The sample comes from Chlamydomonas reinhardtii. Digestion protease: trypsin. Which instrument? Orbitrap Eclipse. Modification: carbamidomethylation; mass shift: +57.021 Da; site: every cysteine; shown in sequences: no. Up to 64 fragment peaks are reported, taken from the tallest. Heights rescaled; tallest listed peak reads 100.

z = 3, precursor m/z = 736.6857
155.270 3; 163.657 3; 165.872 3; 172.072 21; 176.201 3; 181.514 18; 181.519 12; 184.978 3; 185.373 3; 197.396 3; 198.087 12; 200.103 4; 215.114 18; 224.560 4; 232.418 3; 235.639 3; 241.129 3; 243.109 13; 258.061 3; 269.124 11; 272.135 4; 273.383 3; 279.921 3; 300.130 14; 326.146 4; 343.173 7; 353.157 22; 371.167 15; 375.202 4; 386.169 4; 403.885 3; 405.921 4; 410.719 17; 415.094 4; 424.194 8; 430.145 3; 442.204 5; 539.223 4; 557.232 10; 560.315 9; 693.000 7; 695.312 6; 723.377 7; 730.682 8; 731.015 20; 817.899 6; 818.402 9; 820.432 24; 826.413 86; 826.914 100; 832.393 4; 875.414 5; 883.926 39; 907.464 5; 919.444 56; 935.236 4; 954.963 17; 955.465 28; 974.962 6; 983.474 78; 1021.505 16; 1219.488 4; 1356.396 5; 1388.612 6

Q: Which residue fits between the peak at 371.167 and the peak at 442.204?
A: A difference of 71.037 is observed; it matches alanine (A), residue mass 71.037.

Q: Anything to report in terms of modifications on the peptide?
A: Nope.

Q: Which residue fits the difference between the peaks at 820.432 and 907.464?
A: Delta = 87.032; match: serine (S) (residue mass 87.032).

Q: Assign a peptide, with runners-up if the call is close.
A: GGGAGAADPYRVDNSPYASLNR
Est. probability: 99%

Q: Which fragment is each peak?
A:
172.072  b3
200.103  internal AGA
215.114  a4
243.109  b4
272.135  y2-NH3
300.130  b5
343.173  a6
353.157  b6-H2O
371.167  b6
410.719  y7++
424.194  b7-H2O
442.204  b7
539.223  b8-H2O
557.232  b8
560.315  y5
723.377  y6
730.682  precursor-H2O+++
731.015  precursor-NH3+++
817.899  y14-NH3++
818.402  y14-NH3++ isotope
820.432  y7
826.413  y14++
826.914  y14++ isotope
875.414  y15-NH3++
883.926  y15++
907.464  y8
919.444  y16++
954.963  y17++
955.465  y17++ isotope
974.962  y18-NH3++
983.474  y18++
1021.505  y9
1388.612  b15

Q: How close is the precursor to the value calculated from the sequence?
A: The m/z calculates to 736.6858, so the error is -0.1 ppm.

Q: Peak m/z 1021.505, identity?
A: The peak at m/z 1021.505 is assigned to y9, which represents the last 9 residues (NSPYASLNR), charge 1+.

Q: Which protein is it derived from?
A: Uncharacterized protein (CHLRE_12g548900v5, A0A2K3D6B3), residues 352 to 373.